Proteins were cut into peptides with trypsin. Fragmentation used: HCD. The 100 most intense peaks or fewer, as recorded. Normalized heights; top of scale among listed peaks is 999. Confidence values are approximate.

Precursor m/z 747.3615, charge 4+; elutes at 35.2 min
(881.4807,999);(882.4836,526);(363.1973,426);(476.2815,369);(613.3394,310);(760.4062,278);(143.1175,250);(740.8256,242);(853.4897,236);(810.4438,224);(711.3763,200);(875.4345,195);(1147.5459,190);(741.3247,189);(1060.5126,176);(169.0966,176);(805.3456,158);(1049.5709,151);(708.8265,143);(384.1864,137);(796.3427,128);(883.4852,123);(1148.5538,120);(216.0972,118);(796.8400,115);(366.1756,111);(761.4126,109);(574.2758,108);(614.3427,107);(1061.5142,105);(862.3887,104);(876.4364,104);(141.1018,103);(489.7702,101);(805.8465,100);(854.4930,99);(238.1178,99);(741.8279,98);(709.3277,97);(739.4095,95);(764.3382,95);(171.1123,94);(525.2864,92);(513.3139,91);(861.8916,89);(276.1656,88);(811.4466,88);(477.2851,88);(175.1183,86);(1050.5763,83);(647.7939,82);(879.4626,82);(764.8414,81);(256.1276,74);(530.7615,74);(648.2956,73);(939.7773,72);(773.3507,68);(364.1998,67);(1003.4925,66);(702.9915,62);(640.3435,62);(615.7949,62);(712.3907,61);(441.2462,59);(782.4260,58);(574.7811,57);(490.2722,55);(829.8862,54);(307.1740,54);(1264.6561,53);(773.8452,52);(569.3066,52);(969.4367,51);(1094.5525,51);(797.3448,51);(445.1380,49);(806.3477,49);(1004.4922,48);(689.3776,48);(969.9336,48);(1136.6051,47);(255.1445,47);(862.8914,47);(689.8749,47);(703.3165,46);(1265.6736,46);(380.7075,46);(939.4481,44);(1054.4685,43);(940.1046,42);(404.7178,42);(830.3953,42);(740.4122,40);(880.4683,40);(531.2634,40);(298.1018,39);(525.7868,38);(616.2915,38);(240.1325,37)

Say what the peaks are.
141.10 [int AP-CO], 143.12 [a2], 169.10 [int AP], 171.11 [b2], 175.12 [y1], 216.10 [int SQ], 238.12 [int PAS-H2O], 240.13 [b3-H2O], 256.13 [int PAS], 276.17 [y2], 307.17 [y5 2+], 363.20 [y3], 364.20 [y3 iso1], 380.71 [y6 2+], 384.19 [int PASQ], 441.25 [b9 2+], 476.28 [y4], 477.29 [y4 iso1], 489.77 [b10 2+], 490.27 [b10 2+ iso1], 513.31 [b5], 525.29 [b11 2+], 525.79 [b11 2+ iso1], 530.76 [y9 2+], 531.26 [y9 2+ iso1], 574.28 [y10 2+], 574.78 [y10 2+ iso1], 613.34 [y5], 614.34 [y5 iso1], 615.79 [y11-CH4SO 2+], 616.29 [y11-CH4SO 2+ iso1], 647.79 [y11 2+], 648.30 [y11 2+ iso1], 689.38 [b14 2+], 689.87 [b14 2+ iso1], 703.32 [y12-H2O 2+], 708.83 [y13-CH4SO 2+], 709.33 [y13-CH4SO 2+ iso1], 739.41 [b7], 740.41 [b7 iso1], 740.83 [y13 2+], 741.32 [y13 2+ iso1], 741.83 [y13 2+ iso2], 760.41 [y6], 761.41 [y6 iso1], 773.35 [y14-CH4SO 2+], 773.85 [y14-CH4SO 2+ iso1], 796.34 [y14-H2O 2+], 796.84 [y14-H2O 2+ iso1], 797.34 [y14-H2O 2+ iso2], 805.35 [y14 2+], 805.85 [y14 2+ iso1], 806.35 [y14 2+ iso2], 810.44 [b8], 811.45 [b8 iso1], 829.89 [y15-CH4SO 2+], 830.40 [y15-CH4SO 2+ iso1], 853.49 [a9], 854.49 [a9 iso1], 861.89 [y15 2+], 862.39 [y15 2+ iso1], 862.89 [y15 2+ iso2], 875.43 [y7], 876.44 [y7 iso1], 881.48 [b9], 882.48 [b9 iso1], 883.49 [b9 iso2], 939.45 [y26 3+], 939.78 [y26 3+ iso1], 940.10 [y26 3+ iso2], 969.44 [y17 2+], 969.93 [y17 2+ iso1], 1003.49 [y8], 1004.49 [y8 iso1], 1049.57 [b11], 1050.58 [b11 iso1], 1060.51 [y9], 1061.51 [y9 iso1], 1136.61 [b12], 1147.55 [y10], 1148.55 [y10 iso1], 1264.66 [b13]

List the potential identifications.
1) AVSVRPEAAPASQLEGEM(+15.99)SGQDFHLSTR | firm